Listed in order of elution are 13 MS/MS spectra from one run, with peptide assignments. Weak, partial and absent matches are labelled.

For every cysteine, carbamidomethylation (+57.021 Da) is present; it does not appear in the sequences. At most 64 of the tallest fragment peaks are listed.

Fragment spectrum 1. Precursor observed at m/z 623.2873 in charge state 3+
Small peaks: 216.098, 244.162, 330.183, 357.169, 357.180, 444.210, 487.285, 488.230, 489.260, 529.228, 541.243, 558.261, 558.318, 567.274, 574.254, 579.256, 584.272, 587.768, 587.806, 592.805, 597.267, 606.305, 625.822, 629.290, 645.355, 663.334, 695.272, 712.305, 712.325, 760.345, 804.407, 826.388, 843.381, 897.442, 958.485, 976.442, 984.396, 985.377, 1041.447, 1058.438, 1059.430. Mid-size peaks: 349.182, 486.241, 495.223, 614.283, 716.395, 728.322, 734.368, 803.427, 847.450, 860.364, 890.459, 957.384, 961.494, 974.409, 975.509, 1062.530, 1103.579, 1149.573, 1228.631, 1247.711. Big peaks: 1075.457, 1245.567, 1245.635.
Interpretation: NNRHTAVTNMNEHSSR, 0.90
Modified residues: none; Formula: C72H118N30O27S; Stretches of unproven order: N1-T5, M10-E12, S14-R16
Explained peaks: y3 = 349.182 | y4 = 486.241 | y9-H2O(2+) = 529.228 | y10-NH3(2+) = 579.256 | y10(2+) = 587.768 | y5-H2O = 597.267 | y11-H2O(2+) = 614.283 | y6-NH3 = 712.305 | b13(2+) = 760.345 | y7 = 860.364 | y8-NH3 = 957.384 | y8 = 974.409 | y9-NH3 = 1058.438 | y9 = 1075.457 | y11 = 1245.567

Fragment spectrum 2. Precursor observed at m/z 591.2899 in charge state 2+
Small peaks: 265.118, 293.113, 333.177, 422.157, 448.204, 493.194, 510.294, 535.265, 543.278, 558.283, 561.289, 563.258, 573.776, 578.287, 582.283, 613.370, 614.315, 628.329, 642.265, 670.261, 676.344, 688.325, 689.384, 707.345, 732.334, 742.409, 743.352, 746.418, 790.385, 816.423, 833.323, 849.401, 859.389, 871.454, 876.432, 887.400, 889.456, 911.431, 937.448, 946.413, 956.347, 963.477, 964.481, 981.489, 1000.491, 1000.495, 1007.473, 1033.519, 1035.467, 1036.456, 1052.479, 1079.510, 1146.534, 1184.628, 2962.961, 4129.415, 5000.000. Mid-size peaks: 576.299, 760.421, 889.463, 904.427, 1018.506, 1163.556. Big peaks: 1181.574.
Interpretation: NRYELNNMK, 0.90
Modified residues: none; Formula: C49H80N16O16S; Stretches of unproven order: N1-R2, Y3-E4
Explained peaks: a4 = 535.265 | b4 = 563.258 | precursor-H2O(2+) = 582.283 | b5 = 676.344 | b6 = 790.385 | a7 = 876.432 | b7-NH3 = 887.400 | b7 = 904.427 | y7 = 911.431 | a8 = 1007.473 | b8 = 1035.467 | precursor = 1181.574

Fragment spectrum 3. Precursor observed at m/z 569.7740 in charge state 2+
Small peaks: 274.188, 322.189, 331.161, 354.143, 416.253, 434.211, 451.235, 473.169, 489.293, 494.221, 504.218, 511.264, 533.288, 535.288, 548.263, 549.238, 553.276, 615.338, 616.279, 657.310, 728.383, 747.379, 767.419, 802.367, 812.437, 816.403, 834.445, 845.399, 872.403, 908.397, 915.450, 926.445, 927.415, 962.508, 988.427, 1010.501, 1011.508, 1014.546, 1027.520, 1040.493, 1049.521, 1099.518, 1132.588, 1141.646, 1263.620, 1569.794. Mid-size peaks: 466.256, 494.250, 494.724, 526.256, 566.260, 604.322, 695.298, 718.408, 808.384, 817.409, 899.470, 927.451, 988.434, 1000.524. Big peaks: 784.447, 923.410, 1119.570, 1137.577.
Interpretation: SKDIEDEFR, 0.99
Modified residues: none; Formula: C48H75N13O19; Stretches of unproven order: F8-R9
Explained peaks: y2 = 322.189 | b3 = 331.161 | y3 = 451.235 | y8(2+) = 526.256 | y4-NH3 = 549.238 | y4 = 566.260 | y5 = 695.298 | y6 = 808.384 | y7 = 923.410
Probable second peptide in the scan: HTDPVWQVR, 2+, precursor 569.30. Ions: y2 = 274.188 | b3 = 354.143 | y6 = 784.447 | y7 = 899.470 | y8 = 1000.524

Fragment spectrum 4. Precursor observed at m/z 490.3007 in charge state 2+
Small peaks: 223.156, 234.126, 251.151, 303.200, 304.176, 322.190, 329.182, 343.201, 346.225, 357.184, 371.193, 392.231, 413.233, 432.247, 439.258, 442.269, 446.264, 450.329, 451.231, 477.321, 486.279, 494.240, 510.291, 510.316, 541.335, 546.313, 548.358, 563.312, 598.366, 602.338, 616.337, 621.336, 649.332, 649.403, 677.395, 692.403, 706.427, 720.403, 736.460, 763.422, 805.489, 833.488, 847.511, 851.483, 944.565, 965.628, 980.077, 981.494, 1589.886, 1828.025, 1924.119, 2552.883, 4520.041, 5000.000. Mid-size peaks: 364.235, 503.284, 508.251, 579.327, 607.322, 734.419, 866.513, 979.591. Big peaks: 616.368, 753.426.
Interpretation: LLHLAEGVK, 0.99
Modified residues: none; Formula: C45H78N12O12; Stretches of unproven order: none
Explained peaks: internal-LH-CO = 223.156 | internal-LH = 251.151 | y3 = 303.200 | internal-HLA = 322.190 | b3-H2O = 346.225 | b3 = 364.235 | internal-LAEG = 371.193 | y4 = 432.247 | internal-HLAE = 451.231 | b4 = 477.321 | y5 = 503.284 | b5 = 548.358 | y6 = 616.368 | a6 = 649.403 | b6 = 677.395 | a7 = 706.427 | b7 = 734.419 | y7 = 753.426 | a8 = 805.489 | b8 = 833.488 | y8 = 866.513 | precursor = 979.591

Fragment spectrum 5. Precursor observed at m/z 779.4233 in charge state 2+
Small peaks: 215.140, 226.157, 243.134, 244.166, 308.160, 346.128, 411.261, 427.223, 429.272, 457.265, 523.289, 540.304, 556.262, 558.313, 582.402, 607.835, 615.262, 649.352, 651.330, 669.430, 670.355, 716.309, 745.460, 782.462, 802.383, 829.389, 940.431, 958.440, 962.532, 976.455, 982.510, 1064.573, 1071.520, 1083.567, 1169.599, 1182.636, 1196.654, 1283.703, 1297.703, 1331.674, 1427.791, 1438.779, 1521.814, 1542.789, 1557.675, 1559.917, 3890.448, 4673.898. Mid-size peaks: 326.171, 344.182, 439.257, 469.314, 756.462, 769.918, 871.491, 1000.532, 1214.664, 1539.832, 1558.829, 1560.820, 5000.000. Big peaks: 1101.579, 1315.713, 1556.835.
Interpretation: ITELVLSEWNTPR, 0.60
Explained peaks: b2 = 215.140 | b3-H2O = 326.171 | b3 = 344.182 | a4 = 429.272 | b4-H2O = 439.257 | b4 = 457.265 | y10(2+) = 607.835 | b6 = 669.430 | b7 = 756.462 | y6 = 802.383 | y9-H2O = 1083.567 | y9 = 1101.579 | y10-H2O = 1196.654 | y10 = 1214.664

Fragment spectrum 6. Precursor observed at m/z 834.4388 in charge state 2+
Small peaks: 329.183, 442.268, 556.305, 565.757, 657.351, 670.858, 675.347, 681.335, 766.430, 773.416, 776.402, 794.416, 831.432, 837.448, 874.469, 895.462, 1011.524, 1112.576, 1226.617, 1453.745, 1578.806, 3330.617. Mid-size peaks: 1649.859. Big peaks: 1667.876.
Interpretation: TLNINSHTPSIDSIR, 0.85
Modified residues: none; Formula: C70H118N22O25; Stretches of unproven order: T1-L2, S6-R15
Explained peaks: b3 = 329.183 | b4 = 442.268 | b5 = 556.305 | y10 = 1112.576 | y11 = 1226.617 | y13 = 1453.745 | precursor = 1667.876

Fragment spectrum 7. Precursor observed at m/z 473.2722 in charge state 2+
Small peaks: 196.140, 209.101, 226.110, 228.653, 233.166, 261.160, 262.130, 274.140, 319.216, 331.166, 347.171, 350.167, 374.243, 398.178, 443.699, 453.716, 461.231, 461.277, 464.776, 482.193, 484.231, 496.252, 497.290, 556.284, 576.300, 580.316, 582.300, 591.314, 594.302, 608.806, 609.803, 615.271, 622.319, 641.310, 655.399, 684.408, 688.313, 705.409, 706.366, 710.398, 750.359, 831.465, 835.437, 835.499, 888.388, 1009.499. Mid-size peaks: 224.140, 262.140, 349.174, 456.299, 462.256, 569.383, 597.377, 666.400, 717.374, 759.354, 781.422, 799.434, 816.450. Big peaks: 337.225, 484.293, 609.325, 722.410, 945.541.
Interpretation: RLVDISDK, 0.25; alternatively RIVDISDK, 0.25
The I/L forms fit the peaks equally well.
Explained peaks, assuming the first: y2 = 262.140 | y3-H2O = 331.166 | y3 = 349.174 | a4 = 456.299 | y4 = 462.256 | b4 = 484.293 | a5 = 569.383 | b5 = 597.377 | b6-H2O = 666.400 | b6 = 684.408 | b7-H2O = 781.422 | b7 = 799.434 | precursor = 945.541

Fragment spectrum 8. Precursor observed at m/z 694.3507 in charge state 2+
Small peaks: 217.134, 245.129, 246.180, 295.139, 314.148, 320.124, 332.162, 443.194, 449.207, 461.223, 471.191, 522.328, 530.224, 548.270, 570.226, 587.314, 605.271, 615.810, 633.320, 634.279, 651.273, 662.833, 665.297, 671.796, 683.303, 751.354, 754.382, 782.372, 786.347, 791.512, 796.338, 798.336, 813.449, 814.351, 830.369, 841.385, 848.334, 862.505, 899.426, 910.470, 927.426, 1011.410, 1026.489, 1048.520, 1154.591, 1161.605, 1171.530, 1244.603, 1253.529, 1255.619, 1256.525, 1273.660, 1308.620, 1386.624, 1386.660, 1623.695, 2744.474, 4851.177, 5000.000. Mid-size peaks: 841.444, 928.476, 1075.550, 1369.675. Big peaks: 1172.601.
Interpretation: NTPFSFGDYIVK, 0.99
Modified residues: none; Formula: C66H94N14O19; Stretches of unproven order: F6-G7, Y9-I10, V11-K12
Explained peaks: internal-PF-CO = 217.134 | internal-PF = 245.129 | y2 = 246.180 | b3-H2O = 295.139 | internal-PFS-H2O = 314.148 | internal-FGD = 320.124 | internal-PFS = 332.162 | b4-NH3 = 443.194 | y4 = 522.328 | b5-NH3 = 530.224 | internal-PFSFGD = 651.273 | b7 = 751.354 | y7 = 841.444 | y8-H2O = 910.470 | y8 = 928.476 | b9-H2O = 1011.410 | y9 = 1075.550 | y10-H2O = 1154.591 | y10 = 1172.601 | y11-H2O = 1255.619 | y11 = 1273.660

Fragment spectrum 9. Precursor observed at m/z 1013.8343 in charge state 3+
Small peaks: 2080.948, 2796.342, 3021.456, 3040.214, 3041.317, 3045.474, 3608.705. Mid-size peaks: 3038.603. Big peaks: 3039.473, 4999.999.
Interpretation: SLIASQQTGGEQAQVQCTLDVHAIDELK, 0.55
Explained peaks: nothing assigned

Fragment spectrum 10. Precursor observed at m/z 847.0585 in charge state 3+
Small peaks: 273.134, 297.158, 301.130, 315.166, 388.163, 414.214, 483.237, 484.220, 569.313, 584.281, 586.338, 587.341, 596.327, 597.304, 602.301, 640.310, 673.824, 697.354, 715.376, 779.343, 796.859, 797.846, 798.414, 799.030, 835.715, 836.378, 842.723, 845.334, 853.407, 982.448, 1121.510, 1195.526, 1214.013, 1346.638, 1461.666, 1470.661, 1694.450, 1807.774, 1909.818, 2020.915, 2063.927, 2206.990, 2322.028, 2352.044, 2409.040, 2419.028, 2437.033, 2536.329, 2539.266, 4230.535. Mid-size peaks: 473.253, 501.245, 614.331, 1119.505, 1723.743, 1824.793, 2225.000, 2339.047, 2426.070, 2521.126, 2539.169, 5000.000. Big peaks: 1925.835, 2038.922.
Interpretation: IANW(ox)LTTMMDNIHEEEEYKR, 0.99
Modified residues: oxidation on W4; Formula: C109H167N29O37S2; Stretches of unproven order: A2-W4, N11-I12, E15-R20
Explained peaks: internal-ANW(ox) = 388.163 | a4 = 473.253 | b4-H2O = 483.237 | b4-NH3 = 484.220 | b4 = 501.245 | a5 = 586.338 | b5-H2O = 596.327 | b5-NH3 = 597.304 | b5 = 614.331 | y10(2+) = 673.824 | b6 = 715.376 | y12(2+) = 796.859 | b7-H2O = 798.414 | y6-NH3 = 836.378 | y6 = 853.407 | y7 = 982.448 | y8 = 1119.505 | y10 = 1346.638 | y11 = 1461.666 | y13 = 1723.743 | y14-NH3 = 1807.774 | y14 = 1824.793 | y15 = 1925.835 | y16-H2O = 2020.915 | y16 = 2038.922 | y19-NH3 = 2409.040 | y19 = 2426.070 | precursor = 2539.169

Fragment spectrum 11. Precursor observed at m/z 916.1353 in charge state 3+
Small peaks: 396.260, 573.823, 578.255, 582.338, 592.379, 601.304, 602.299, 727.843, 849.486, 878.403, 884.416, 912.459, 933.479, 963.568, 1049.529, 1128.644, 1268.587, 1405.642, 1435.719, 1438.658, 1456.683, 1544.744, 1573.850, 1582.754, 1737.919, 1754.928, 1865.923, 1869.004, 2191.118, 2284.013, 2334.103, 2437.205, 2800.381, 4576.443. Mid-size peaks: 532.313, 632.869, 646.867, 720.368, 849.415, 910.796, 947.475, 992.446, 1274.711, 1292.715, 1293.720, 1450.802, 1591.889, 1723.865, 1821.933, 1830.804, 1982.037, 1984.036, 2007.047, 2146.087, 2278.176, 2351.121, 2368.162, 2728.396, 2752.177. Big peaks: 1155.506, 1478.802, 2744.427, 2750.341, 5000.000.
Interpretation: no confident match

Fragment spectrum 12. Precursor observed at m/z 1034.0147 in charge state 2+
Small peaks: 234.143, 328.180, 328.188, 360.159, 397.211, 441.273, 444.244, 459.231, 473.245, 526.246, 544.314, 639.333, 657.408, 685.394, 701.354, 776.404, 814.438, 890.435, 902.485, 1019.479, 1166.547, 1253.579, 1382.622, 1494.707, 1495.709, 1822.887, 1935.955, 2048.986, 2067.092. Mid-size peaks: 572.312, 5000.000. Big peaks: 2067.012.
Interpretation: MEVLVENDVCLTPFCIK, 0.90
Modified residues: only the fixed ones; Formula: C90H147N21O28S3; Stretches of unproven order: E2-V3, N7-K17
Explained peaks: b3 = 360.159 | b4 = 473.245 | a5 = 544.314 | b5 = 572.312 | b6 = 701.354 | y16 = 1935.955

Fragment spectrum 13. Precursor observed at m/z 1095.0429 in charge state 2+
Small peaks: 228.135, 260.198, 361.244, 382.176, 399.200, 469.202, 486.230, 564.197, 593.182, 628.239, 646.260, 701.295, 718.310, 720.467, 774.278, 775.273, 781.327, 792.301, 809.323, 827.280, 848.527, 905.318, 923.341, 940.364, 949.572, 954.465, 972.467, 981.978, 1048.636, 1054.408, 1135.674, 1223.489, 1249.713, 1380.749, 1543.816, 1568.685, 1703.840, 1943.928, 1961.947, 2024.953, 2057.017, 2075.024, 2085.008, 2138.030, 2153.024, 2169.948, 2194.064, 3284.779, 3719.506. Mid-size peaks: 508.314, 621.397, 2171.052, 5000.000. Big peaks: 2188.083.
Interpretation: NLGNSCYINSSMQVLFTIK, 0.80; alternatively NLGNSCYLNSAM(ox)QVLFTIK, 0.20
More than one peptide fits the precursor and some of the fragments.
Explained peaks, assuming the first: b2 = 228.135 | y2 = 260.198 | y3 = 361.244 | b4-NH3 = 382.176 | b4 = 399.200 | b5-NH3 = 469.202 | b5 = 486.230 | y4 = 508.314 | y5 = 621.397 | b6 = 646.260 | y6 = 720.467 | a7 = 781.327 | b7-NH3 = 792.301 | b7 = 809.323 | y7 = 848.527 | y17-H2O(2+) = 972.467 | y12 = 1380.749 | y13 = 1543.816 | b14 = 1568.685 | y14 = 1703.840 | y17-H2O = 1943.928 | y17 = 1961.947 | b18-H2O = 2024.953 | y18-H2O = 2057.017 | y18 = 2075.024

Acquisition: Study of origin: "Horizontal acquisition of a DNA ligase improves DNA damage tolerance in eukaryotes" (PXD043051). The sample is from Adineta vaga. Conditions of this sample: material: whole animal soluble protein extract. The digest was prepared with trypsin. Mass spectrometer: timsTOF Pro.